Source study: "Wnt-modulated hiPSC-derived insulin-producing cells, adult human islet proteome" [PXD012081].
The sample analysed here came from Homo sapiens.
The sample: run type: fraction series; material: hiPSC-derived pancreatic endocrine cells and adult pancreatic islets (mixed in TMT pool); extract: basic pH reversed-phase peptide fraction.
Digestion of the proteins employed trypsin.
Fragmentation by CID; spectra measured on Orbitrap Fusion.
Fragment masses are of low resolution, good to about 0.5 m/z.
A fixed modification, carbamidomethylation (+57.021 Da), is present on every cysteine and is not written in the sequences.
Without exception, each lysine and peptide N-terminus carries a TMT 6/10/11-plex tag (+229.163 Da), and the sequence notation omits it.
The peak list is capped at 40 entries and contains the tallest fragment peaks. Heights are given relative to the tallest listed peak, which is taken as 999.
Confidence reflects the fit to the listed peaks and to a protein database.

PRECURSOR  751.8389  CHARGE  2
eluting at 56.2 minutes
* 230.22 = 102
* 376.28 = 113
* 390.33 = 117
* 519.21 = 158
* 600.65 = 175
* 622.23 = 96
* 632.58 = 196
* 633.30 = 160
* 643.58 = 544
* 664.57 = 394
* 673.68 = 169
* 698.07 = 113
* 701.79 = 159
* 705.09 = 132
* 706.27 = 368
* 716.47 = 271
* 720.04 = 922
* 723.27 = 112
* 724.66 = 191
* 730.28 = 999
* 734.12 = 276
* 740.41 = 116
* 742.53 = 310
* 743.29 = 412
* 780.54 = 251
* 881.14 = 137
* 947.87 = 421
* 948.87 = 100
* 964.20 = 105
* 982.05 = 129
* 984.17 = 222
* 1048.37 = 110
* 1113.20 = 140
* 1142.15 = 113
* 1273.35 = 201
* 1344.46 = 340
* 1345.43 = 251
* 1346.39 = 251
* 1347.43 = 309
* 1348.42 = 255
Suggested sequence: CENFTTCWR
Reliability: confident
Calculated mass: 1501.6645 Da | Precursor error: -0.8 ppm | Matched intensity: 17% | Measured neutral mass: 1501.663 Da | Order not fixed by the main ion series: T6-R9
Peak labels:
622.23	y4
723.27	y5
390.33	b1
519.21	b2
633.30	b3
780.54	b4
706.27	y5-NH3
743.29	parent-H2O²⁺